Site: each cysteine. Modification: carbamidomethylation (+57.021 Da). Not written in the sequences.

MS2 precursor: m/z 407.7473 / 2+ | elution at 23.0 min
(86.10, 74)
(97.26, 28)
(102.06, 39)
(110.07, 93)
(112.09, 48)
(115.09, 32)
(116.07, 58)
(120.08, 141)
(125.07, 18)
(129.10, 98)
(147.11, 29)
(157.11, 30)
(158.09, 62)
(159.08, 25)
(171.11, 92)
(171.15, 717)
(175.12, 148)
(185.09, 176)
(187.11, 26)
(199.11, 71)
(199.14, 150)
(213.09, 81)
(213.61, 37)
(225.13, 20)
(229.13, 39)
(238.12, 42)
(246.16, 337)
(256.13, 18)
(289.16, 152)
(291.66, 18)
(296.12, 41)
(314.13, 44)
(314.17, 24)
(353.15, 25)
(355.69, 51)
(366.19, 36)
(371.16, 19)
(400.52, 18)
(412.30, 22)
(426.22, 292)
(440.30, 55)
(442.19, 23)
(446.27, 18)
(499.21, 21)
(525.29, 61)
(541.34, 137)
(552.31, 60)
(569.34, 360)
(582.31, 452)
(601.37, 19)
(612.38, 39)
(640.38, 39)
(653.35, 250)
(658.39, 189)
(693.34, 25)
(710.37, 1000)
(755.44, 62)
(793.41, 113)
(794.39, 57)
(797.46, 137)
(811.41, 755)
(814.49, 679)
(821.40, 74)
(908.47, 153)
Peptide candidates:
1) RGIIEAR (very high, 99%)
Elemental formula: C34H63N13O10 | Precursor error: -2.5 ppm | Share of listed intensity explained: 29% | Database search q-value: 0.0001 | Protein: ANK_REP_REGION domain-containing protein (A0A3Q0KJ74) | Residues: 607-613 | Protein's organism: Schistosoma mansoni | Residues the ladder does not order: none
Fragment assignments:
immonium L/I: 86.10
immonium E: 102.06
immonium R-17: 112.09
y1-18: 157.11
y1-17: 158.09
y1: 175.12
y2-17: 229.13
y2: 246.16
a4: 412.30
b4: 440.30
a5: 541.34
b5-17: 552.31
b5: 569.34
y5: 601.37
a6: 612.38
b6: 640.38
y6: 658.39
prec: 814.49
Likely interfering peptide: VVDPTGAGVHGGR [z=3] - b2 199.14, y3 289.16, b3 314.17, y4 426.22, y5 525.29, y6 582.31, y7 653.35, y8 710.37, y9 811.41, y10 908.47

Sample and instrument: Sample species: Schistosoma mansoni. Experimental condition: material: esophageal fragment of adult worm; time: adult, 45 days after mouse infection. Cleavage enzyme: trypsin. Recorded on Q Exactive HF.